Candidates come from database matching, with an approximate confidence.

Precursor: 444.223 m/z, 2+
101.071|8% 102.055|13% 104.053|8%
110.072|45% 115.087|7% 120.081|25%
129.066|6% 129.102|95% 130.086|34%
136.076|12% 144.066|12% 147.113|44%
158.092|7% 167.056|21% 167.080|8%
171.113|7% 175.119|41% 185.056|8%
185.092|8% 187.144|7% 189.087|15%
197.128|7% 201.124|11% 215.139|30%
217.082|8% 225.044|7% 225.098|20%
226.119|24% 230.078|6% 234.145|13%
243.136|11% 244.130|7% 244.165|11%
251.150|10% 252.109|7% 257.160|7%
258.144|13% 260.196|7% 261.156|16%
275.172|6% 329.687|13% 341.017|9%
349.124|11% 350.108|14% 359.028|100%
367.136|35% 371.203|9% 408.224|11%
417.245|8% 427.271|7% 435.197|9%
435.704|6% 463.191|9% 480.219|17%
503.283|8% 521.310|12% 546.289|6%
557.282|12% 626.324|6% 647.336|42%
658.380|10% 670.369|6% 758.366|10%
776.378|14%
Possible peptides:
  DNHLFNK, 99%
Modified residues: none
Explained intensity: 39%
Cleavages seen: 5 of 6
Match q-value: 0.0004
Residues the ladder does not order: D1-N2
Peak assignments: imm H 110.072, imm F 120.081, y1-H2O 129.102, y1-NH3 130.086, y1 147.113, b2 230.078, y2-NH3 244.130, y2 261.156, y5²⁺ 329.687, b3-H2O 349.124, b3-NH3 350.108, b3 367.136, y3 408.224, parent-NH3²⁺ 435.704, b4-NH3 463.191, b4 480.219, y4 521.310

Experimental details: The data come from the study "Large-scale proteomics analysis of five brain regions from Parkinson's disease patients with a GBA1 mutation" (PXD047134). The sample is from Homo sapiens. The sample: material: brain tissue; clinical group: idiopathic Parkinson's disease. Protease for the digest: trypsin. MS/MS on Q Exactive HF, fragmentation by HCD.